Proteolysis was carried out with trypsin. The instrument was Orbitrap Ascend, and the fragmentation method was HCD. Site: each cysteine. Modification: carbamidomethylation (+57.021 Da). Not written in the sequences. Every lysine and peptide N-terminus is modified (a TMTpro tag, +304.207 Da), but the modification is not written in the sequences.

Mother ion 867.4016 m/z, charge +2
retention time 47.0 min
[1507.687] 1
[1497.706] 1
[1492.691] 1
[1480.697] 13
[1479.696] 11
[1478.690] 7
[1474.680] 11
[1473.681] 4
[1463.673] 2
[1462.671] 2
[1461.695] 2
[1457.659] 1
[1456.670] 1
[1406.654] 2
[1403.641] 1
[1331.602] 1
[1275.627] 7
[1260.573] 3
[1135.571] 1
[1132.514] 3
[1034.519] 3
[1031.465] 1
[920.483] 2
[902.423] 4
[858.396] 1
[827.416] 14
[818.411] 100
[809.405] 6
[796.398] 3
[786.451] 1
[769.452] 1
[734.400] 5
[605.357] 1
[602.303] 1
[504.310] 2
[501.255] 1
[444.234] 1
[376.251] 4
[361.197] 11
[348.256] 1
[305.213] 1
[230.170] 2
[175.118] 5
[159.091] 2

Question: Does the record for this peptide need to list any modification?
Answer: Yes, it bears phosphorylation on T9.

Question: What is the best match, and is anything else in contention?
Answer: AQTEWNTGT(ph)WR
Confidence: 0.99

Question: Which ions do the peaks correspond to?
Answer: 818.411 -> precursor-H3PO4^2, 361.197 -> y2, 1275.627 -> b9-H3PO4, 175.118 -> y1, 734.400 -> b4, 902.423 -> y7-H3PO4, 376.251 -> b1, 1260.573 -> y10-H3PO4, 1132.514 -> y9-H3PO4, 1034.519 -> b6, 504.310 -> b2, 1461.695 -> b10-H3PO4, 920.483 -> b5, 159.091 -> imm W, 305.213 -> whole tag, 1031.465 -> y8-H3PO4, 605.357 -> b3, 1135.571 -> b7, 501.255 -> y4-H3PO4, 602.303 -> y5-H3PO4, 858.396 -> precursor-H2O^2, 348.256 -> a1, 444.234 -> y3-H3PO4

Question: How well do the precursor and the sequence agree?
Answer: Error -0.5 ppm vs. calculated m/z 867.4020.

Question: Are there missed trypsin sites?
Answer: It has none.

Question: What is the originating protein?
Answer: Secretory carrier-associated membrane protein 4 (SCAMP4, Q969E2), residues 186 to 196.